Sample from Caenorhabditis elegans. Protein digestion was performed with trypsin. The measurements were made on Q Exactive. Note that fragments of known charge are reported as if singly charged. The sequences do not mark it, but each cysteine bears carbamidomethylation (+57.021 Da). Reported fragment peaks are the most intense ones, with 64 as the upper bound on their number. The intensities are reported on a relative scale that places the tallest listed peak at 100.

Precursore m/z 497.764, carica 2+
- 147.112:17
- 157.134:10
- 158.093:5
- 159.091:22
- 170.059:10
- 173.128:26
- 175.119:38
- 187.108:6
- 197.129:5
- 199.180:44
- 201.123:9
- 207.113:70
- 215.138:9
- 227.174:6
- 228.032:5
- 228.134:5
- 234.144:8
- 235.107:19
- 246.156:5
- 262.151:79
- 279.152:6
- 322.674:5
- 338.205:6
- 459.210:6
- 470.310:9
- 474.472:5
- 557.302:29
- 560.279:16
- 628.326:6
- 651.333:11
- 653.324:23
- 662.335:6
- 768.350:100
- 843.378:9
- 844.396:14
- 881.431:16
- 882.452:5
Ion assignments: y1 = 175.119, y2 = 262.151, y5 = 653.324, y6 = 768.350, y7 = 881.431, b2 = 227.174, y1-NH3 = 158.093, a2 = 199.180
Match: ILDYIDSR (0.95)
PTMs: none | Formula: C44H71N11O15 | Calculated monoisotopic mass: 993.5131 Da | Backbone bonds with an ion: 5 of 7 | Source protein: Protein kinase domain-containing protein (CELE_F53C3.1, Q9TXU0) | Residues: 270-277 | Neutral mass: 993.513 Da | Residues the ladder does not order: Y4-D6